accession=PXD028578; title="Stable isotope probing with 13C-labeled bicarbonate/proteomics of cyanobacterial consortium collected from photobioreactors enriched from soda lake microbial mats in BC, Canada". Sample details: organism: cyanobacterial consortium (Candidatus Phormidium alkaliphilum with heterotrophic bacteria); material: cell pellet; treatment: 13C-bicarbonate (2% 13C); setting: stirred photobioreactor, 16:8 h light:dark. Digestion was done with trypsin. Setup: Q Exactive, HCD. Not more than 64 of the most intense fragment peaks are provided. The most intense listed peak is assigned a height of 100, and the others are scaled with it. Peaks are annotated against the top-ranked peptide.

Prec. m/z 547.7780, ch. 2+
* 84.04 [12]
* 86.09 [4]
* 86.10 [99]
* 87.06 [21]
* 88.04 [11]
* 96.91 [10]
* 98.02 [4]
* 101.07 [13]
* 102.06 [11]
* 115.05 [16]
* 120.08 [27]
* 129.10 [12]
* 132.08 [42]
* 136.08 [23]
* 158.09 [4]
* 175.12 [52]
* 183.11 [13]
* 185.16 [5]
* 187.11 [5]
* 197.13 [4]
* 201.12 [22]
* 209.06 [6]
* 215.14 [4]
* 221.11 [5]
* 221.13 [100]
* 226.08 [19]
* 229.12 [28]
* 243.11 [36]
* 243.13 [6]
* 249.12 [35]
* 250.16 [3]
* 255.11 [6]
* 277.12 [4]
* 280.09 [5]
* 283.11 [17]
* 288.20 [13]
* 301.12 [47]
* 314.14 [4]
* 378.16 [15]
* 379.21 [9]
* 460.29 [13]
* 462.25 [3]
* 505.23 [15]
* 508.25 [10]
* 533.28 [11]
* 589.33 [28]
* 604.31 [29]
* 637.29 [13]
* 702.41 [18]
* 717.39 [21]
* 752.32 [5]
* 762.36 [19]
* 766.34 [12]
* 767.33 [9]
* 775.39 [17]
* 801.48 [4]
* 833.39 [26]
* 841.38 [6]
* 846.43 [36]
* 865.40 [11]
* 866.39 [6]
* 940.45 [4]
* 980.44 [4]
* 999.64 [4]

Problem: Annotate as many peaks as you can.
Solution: 84.04 immonium E-18, 86.10 immonium L/I, 87.06 immonium N, 88.04 immonium D, 102.06 immonium E, 120.08 immonium F, 158.09 y1-17, 175.12 y1, 221.13 a2, 249.12 b2, 378.16 b3, 505.23 y4, 604.31 y5, 717.39 y6, 846.43 y7

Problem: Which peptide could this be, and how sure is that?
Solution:
1) TFEIVNTDR - 99%

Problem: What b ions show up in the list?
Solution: b2 and b3.

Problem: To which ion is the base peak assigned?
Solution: m/z 221.13 = a2; the first 2 residues (TF), charge 1+, minus CO.

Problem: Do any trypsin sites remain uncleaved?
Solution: It has none.